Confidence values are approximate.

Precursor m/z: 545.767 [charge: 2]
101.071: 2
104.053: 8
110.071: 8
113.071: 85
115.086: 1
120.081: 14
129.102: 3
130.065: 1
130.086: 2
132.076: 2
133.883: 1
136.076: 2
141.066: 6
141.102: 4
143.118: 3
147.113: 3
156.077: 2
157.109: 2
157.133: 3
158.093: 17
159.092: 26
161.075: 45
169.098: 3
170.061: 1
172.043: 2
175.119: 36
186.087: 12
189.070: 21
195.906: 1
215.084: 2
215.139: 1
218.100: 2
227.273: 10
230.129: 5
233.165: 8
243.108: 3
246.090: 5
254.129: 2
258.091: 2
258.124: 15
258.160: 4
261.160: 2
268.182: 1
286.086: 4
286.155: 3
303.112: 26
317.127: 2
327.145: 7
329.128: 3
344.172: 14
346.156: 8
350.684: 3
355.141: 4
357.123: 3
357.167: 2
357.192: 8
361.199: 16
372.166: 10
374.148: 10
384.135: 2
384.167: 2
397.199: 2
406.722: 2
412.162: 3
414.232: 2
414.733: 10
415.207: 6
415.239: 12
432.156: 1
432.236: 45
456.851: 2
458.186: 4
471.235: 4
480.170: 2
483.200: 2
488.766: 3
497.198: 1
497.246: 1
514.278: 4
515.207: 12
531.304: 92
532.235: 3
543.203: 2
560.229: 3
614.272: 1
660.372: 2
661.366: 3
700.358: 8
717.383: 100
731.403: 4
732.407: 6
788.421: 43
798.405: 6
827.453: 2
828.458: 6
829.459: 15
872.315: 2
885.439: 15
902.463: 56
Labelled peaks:
y1 +R 175.119
y2 +W 361.199
y3 +A 432.236
y4 +V 531.304
y5 +W 717.383
y6 +A 788.421
y7 +N 902.463
b2 +GM 189.070
b3 +N 303.112
b4 +A 374.148
b5 +W 560.229
y1-H2O 157.109
y1-NH3 158.093
y2-NH3 344.172
y3-NH3 415.207
y4-NH3 514.278
y5-NH3 700.358
y5-NH3 2+ 350.684
y7-NH3 885.439
b3-NH3 286.086
b4-NH3 357.123
b5-NH3 543.203
a2 161.075
a4 346.156
a5 532.235
internal NA 186.087
internal AW-CO 230.129
internal MN 246.090
internal AW 258.124
internal WV-CO 258.160
internal WV 286.155
internal MNA 317.127
internal AWV 357.192
internal NAW 372.166
internal NAWV 471.235
M immonium 104.053
W immonium 159.092
Rank 1: GMNAWVAWR (high, 99%)
Mods: none; Molecular formula: C50H71N15O11S; Calculated monoisotopic mass: 1089.5178 Da; Backbone bonds with an ion: 7 of 8; Precursor neutral mass: 1089.519 Da; Peptide ends: one end was not made by the enzyme

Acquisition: The proteins had been digested by trypsin. MS2 fragmentation method: HCD.